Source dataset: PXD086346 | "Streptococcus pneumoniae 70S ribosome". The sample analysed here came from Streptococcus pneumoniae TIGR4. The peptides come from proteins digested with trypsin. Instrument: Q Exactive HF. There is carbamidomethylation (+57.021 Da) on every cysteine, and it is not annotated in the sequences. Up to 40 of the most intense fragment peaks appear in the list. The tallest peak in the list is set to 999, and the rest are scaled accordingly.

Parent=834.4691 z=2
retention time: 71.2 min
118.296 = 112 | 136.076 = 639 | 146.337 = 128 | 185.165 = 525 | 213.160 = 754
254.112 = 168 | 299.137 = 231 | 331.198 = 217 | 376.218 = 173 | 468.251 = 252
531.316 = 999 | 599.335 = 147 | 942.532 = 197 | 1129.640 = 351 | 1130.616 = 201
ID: IVYYPSSITIPSSIK (confidence 0.90)
Modified residues: none
Calculated monoisotopic mass: 1666.9182 Da
Matched intensity: 68%
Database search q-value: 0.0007
Protein: Choline binding protein PcpA (pcpA, A0A0H2USF9)
Position in protein: 116-130
Organism: Streptococcus pneumoniae
Observed mass: 1666.924 Da
Order not fixed by the main ion series: I1-V2, P5-I10, P11-K15
Matched peaks: 531.316 -> y_5+, 1129.640 -> y_11+, 213.160 -> b_2+, 376.218 -> b_3+, 185.165 -> a_2+, 136.076 -> imm. Y